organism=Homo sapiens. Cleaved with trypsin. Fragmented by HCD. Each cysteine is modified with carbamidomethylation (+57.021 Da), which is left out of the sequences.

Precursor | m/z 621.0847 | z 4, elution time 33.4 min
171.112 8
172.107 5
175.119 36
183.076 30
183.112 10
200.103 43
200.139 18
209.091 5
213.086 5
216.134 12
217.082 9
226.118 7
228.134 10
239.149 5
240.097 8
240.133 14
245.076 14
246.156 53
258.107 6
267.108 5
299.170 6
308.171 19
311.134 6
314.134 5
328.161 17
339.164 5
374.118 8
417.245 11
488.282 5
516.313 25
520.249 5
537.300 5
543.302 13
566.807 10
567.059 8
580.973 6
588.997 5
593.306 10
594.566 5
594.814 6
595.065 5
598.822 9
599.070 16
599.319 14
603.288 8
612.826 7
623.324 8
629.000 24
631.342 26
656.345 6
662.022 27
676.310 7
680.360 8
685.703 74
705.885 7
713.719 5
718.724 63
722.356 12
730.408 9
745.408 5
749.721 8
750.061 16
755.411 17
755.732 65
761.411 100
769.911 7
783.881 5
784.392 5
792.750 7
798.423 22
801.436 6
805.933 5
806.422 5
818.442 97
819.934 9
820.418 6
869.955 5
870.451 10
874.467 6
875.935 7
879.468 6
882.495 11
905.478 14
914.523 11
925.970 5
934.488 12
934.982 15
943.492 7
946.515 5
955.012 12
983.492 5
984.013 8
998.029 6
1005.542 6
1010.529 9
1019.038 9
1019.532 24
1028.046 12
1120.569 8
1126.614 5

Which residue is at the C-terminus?
R, arginine.

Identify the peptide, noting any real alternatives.
AQQVAVQEQEIARREKELEAR (99%)

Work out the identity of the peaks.
y19^3	761.411
y17^3	685.703
y18^3	718.724
y2	246.156
b2	200.103
y1	175.119
b2-NH3	183.076
y16^3	662.022
y15^3	629.000
y17-NH3^2	1019.532
int(QV-CO)	200.139
b3	328.161
y15-NH3^2 13C	934.982
y5-H2O	599.319
y13^3	543.302
y17^2	1028.046
y15-NH3^2	934.488
int(QV)	228.134
y14-NH3^2	870.451
y17-H2O^2	1019.038
int(QE-H2O)	240.097
y16-NH3^2	984.013
int(VA)	171.112
int(QVA)	299.170
b3-NH3	311.134
y7	874.467
int(QE)	258.107
y13-NH3^2	805.933
y4	488.282
y14-H2O^2	869.955
a2	172.107

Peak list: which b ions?
b2 and b3.

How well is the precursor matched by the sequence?
That is an error of +0.1 ppm, since the calculated m/z is 621.0847.

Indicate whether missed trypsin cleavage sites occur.
The missed-cleavage count is 3, with no cut after R13, R14 and K16.

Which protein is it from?
Flotillin-1 (FLOT1, O75955), residues 262 to 282.